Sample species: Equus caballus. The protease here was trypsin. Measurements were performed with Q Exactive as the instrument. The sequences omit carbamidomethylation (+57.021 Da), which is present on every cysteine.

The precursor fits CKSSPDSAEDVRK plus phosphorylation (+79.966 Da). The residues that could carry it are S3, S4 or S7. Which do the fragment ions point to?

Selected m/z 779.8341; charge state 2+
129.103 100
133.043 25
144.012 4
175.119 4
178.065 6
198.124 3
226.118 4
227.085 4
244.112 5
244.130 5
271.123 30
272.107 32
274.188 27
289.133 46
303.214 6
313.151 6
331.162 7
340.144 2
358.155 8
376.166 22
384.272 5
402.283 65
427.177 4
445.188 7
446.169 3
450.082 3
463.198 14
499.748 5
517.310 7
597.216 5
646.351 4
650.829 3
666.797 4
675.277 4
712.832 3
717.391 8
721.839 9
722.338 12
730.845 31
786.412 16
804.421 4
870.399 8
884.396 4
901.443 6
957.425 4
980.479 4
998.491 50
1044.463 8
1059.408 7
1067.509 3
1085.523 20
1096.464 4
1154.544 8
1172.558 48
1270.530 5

Checked against b4 at 463.198, b6 at 675.277 and y9 at 1096.464: S7 fits, no fit for S4. For b3 at 376.166, b4 at 463.198 and y9 at 1096.464, S7 gives a match and placement on S3 gives none. The site is S7: CKSSPDS(+79.97)AEDVRK.

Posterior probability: 99%
Assigned peaks: 303.214 is y2, 402.283 is y3, 517.310 is y4, 646.351 is y5, 717.391 is y6, 884.396 is y7, 1096.464 is y9, 1270.530 is y11, 289.133 is b2, 376.166 is b3, 463.198 is b4, 675.277 is b6, 129.103 is y1-18, 384.272 is y3-18, 786.412 is y7-98, 901.443 is y8-98, 998.491 is y9-98, 499.748 is y9-98^2, 1085.523 is y10-98, 1172.558 is y11-98, 650.829 is y12-98^2, 271.123 is b2-18, 272.107 is b2-17, 358.155 is b3-18, 445.188 is b4-18, 446.169 is b4-17, 1059.408 is b10-98, 133.043 is a1, 730.845 is precursor-98^2